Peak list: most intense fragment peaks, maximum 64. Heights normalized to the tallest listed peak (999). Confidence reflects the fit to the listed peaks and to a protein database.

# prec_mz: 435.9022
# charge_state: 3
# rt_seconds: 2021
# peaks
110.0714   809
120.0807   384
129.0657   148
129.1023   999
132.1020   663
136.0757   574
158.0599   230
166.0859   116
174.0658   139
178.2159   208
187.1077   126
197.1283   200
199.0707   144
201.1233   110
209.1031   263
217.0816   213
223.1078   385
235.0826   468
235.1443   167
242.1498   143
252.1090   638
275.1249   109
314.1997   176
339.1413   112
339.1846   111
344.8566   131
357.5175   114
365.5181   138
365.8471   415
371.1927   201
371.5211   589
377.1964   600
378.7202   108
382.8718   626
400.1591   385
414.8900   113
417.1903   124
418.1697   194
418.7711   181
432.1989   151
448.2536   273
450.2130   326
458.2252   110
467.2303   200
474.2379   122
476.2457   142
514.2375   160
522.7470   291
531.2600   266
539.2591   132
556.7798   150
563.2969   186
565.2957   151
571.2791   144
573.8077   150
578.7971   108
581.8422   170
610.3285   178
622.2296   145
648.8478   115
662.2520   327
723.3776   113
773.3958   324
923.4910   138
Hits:
* NHSLSHKEQLL, probability 99%
Error: +0.8 ppm
Intensity explained: 25%
Protein's organism: Homo sapiens
Peak identities:
132.1020: y1 +L
252.1090: b2 +NH
339.1413: b3 +S
539.2591: b5 +LS
467.2303: b8²⁺ +HKE
531.2600: b9²⁺ +Q
235.0826: b2-NH3
458.2252: b8-H2O²⁺
522.7470: b9-NH3²⁺
578.7971: b10-H2O²⁺
371.1927: int(EQL)
110.0714: imm. H

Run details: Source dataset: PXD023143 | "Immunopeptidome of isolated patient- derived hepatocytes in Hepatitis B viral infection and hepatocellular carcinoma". The origin of the sample is Homo sapiens. The sample: extract: HLA-I bound peptides (immunoprecipitation). No protease digestion was performed before the peptides were measured. How were the spectra acquired? On Orbitrap Fusion Lumos, using HCD.